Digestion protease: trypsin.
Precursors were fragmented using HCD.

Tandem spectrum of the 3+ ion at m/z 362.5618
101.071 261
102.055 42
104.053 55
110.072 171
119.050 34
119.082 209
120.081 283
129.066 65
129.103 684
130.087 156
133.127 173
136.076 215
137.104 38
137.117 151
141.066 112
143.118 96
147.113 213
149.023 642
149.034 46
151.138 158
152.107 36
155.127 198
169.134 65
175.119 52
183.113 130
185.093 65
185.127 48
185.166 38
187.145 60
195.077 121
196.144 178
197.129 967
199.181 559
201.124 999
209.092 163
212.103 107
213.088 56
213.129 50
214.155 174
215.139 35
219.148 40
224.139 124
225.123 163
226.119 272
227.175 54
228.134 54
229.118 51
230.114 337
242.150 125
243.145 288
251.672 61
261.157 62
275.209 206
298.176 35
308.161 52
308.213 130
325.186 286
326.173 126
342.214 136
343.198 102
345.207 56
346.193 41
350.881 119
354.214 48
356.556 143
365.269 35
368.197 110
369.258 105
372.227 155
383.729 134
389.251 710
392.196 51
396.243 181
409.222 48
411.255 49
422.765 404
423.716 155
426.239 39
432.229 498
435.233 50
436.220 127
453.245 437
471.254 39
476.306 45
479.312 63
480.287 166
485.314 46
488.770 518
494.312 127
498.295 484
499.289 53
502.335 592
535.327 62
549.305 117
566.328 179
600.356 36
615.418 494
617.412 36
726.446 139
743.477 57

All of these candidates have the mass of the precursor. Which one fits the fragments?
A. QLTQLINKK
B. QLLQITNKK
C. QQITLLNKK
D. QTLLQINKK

Option A.

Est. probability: 99%
Annotated peaks:
y1	147.11
y2	275.21
y3	389.25
y4	502.34
y4++	251.67
y5	615.42
y5++	308.21
y6	743.48
y7++	422.77
y8++	479.31
b2	242.15
b3	343.20
b4	471.25
y1-H2O	129.10
y1-NH3	130.09
y3-NH3	372.23
y4-NH3	485.31
y6-NH3	726.45
b2-H2O	224.14
b2-NH3	225.12
b3-H2O	325.19
b3-NH3	326.17
b4-H2O	453.25
b5-H2O	566.33
a1	101.07
a2	214.16
p-H2O+++	356.56